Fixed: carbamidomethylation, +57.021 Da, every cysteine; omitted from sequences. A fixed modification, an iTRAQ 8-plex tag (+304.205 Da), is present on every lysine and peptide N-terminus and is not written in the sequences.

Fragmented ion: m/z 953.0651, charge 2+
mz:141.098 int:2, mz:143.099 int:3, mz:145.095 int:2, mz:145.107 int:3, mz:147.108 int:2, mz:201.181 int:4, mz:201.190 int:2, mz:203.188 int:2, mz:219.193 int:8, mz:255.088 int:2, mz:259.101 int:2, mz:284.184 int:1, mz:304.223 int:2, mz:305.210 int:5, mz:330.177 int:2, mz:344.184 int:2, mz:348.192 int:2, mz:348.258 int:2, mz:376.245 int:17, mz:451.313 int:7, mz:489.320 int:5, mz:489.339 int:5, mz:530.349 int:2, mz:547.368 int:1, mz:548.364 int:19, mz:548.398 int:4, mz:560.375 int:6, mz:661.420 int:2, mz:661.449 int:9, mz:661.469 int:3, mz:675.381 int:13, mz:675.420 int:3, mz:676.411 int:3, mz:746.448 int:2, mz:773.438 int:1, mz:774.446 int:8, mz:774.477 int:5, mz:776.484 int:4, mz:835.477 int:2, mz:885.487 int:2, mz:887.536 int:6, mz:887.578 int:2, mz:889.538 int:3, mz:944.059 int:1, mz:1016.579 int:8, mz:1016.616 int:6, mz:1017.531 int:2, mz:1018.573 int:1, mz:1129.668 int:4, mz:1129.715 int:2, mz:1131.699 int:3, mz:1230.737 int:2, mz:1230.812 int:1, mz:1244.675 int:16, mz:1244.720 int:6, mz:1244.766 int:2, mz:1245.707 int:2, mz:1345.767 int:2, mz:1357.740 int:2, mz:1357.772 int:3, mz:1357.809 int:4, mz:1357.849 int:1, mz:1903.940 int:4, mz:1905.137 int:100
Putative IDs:
* ALADVLEIDLPK 0.99
Mods: only the fixed ones | Elemental formula: C73[13C]14H149N19[15N]2O25 | Calculated monoisotopic mass: 1904.1444 Da | Mass error: -15.1 ppm | Bonds covered: 11 of 11 | Neutral mass: 1904.116 Da
Marked peaks: 451.313: y1 | 548.364: y2 | 661.449: y3 | 776.484: y4 | 1131.699: y7 | 1230.737: y8 | 1345.767: y9 | 376.245: b1 | 489.339: b2 | 560.375: b3 | 675.381: b4 | 774.477: b5 | 887.536: b6 | 1016.579: b7 | 1129.668: b8 | 1244.720: b9 | 1357.772: b10 | 348.258: a1 | 944.059: parent-H2O^2 | 1905.137: parent | 305.210: cleaved tag

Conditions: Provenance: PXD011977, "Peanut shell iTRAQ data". The sample was prepared from Arachis hypogaea. enzyme=trypsin. Which instrument? TripleTOF 5600.